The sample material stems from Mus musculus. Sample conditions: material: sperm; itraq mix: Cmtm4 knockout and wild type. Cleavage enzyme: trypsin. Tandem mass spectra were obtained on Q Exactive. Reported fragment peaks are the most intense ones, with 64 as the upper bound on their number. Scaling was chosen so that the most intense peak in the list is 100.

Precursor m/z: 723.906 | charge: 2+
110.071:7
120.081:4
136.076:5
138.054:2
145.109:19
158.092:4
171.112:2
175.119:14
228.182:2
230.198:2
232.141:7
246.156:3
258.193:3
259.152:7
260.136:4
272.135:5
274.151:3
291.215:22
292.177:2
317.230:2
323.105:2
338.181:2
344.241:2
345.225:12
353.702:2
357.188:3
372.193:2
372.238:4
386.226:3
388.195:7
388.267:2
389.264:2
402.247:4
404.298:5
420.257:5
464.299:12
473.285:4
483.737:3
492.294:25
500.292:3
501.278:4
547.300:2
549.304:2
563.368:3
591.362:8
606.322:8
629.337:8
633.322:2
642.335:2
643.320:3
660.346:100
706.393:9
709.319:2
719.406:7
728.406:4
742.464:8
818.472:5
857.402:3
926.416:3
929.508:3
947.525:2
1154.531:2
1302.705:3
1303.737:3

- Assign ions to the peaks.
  [(291.215, "y1"), (145.109, "whole tag"), (629.337, "b4"), (606.322, "y4"), (719.406, "y5"), (259.152, "b1"), (818.472, "y6"), (420.257, "y2"), (402.247, "y2-H2O"), (372.238, "b2"), (728.406, "b5"), (500.292, "b3"), (929.508, "y7-H2O"), (344.241, "a2"), (947.525, "y7"), (549.304, "y3")]

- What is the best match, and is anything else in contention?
  [iTRAQ4plex]-NLQEVLGEEK[iTRAQ4plex]
Certainty: 99%
Next best: none

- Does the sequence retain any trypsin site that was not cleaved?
  No.

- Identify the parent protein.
  Tyrosine--tRNA ligase, cytoplasmic (Yars1, Q91WQ3), residues 17 to 26.